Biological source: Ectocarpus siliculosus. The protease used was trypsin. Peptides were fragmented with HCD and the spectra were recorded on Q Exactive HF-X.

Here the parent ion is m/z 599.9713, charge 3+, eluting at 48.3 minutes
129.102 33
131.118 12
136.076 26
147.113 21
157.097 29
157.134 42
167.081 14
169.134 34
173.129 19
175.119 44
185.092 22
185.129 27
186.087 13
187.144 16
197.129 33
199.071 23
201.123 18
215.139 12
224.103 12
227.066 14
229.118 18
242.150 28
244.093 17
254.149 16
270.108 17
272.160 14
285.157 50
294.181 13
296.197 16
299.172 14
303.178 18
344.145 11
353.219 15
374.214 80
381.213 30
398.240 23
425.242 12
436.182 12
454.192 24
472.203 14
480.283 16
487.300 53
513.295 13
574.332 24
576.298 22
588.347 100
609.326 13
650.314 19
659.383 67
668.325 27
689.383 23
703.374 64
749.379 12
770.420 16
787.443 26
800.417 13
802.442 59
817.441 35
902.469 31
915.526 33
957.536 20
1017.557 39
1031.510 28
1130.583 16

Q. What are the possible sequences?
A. {"ESAPSPVVEDQATIAQR": "99%"}

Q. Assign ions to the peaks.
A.
ion	m/z
y(1)	175.119
b(2)-H2O	199.071
b(3)-H2O	270.108
int(PVV)	296.197
y(2)	303.178
int(VED)	344.145
y(3)	374.214
int(PSPV)	381.213
int(PVVE)	425.242
b(5)-H2O	454.192
b(5)	472.203
int(PSPVV)	480.283
y(4)	487.300
y(5)	588.347
int(PSPVVE)	609.326
b(7)-H2O	650.314
y(6)	659.383
b(7)	668.325
b(8)-H2O	749.379
y(7)-NH3	770.420
y(7)	787.443
y(8)	902.469
y(9)	1031.510
y(10)	1130.583
Likely co-fragmented peptide: VGQLVESLQAR [z=2] - b(2) 157.097, b(3) 285.157, b(4) 398.240, y(5) 574.332, y(6) 703.374, y(7) 802.442, y(8) 915.526